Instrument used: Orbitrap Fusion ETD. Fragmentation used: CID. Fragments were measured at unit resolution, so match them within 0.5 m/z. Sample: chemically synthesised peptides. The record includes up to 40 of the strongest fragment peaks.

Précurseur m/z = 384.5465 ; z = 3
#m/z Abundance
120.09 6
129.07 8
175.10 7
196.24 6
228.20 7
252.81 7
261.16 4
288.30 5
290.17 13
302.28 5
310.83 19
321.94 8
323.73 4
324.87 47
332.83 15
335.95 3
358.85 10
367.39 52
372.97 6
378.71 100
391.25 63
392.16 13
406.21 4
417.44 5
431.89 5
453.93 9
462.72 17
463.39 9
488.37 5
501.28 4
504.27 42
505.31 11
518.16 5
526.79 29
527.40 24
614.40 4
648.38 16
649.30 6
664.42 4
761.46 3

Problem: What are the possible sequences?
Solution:
1) VKLFC(cam)LTDR (firm, 99%)

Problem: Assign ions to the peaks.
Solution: 378.71 precursor-H2O+++, 391.25 y3, 324.87 b5++, 504.27 y4, 526.79 y8++, 462.72 y7++, 648.38 b5, 332.83 y5++, 290.17 y2, 392.16 y3 isotope, 505.31 y4 isotope, 453.93 y7-H2O++, 175.10 y1, 252.81 y4++, 228.20 b2, 649.30 b5 isotope, 196.24 y3++, 120.09 F immonium, 431.89 b7++, 488.37 b4, 406.21 y6++, 323.73 y5-H2O++, 664.42 y5, 761.46 b6

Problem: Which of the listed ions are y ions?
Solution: y1, y2, y3, y4, y5, y6, y7 and y8.